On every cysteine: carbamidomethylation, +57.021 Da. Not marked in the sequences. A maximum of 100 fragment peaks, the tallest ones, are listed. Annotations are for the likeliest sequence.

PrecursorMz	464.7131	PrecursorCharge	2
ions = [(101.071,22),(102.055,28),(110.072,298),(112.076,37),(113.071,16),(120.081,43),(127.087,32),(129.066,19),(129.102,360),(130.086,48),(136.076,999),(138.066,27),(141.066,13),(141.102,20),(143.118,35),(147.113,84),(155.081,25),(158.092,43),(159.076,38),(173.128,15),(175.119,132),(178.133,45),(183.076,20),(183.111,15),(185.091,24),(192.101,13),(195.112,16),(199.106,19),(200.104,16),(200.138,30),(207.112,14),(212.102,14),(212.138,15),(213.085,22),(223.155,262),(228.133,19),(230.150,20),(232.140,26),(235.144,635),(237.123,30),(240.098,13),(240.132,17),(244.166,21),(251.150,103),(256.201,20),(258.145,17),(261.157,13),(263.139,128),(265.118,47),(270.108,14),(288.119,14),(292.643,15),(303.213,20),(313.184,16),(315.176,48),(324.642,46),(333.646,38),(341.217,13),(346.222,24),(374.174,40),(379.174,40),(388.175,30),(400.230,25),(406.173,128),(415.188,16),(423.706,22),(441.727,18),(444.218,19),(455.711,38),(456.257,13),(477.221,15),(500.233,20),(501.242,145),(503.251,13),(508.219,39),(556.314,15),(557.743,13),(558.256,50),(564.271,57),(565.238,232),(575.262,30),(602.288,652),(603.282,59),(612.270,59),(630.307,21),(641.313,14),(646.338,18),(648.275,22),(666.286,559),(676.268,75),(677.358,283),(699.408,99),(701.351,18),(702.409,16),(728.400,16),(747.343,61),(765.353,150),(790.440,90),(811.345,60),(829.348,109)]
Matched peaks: Y immonium = 136.076, y6-CH4SO = 602.288, a2 = 235.144, y6 = 666.286, y5 = 565.238, y7-CH4SO = 765.353, y5-CH4SO = 501.242, y1 = 175.119, b2 = 263.139, y7-H2O++ = 406.173, y7 = 829.348, y7-H2O = 811.345, y3-CH4SO = 315.176, int YT = 265.118, y6-H2O++ = 324.642, y1-NH3 = 158.092, y3 = 379.174, y4 = 508.219, y6++ = 333.646, p-H2O++ = 455.711, int TG = 159.076, int YT-CO = 237.123, E immonium = 102.055, y2 = 232.140, y6-H2O = 648.275, y4-CH4SO = 444.218, int TGE-H2O = 270.108, int TGE = 288.119, int TG-H2O = 141.066
Plausible peptides:
1. VYTGEM(ox)GR	secure
Modifications: oxidation on M6
Molecular formula: C38H61N11O14S
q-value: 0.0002
Taxon: Mus musculus
Observed mass: 927.412 Da
Residues the ladder does not order: none

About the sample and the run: Sample from Mus musculus. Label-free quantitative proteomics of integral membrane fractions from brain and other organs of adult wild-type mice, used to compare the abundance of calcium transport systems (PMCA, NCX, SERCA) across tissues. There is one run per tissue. Sample conditions: genotype: wild type; material: bladder; extract: integral membrane fraction (carbonate-extracted); time: adult. enzyme=trypsin.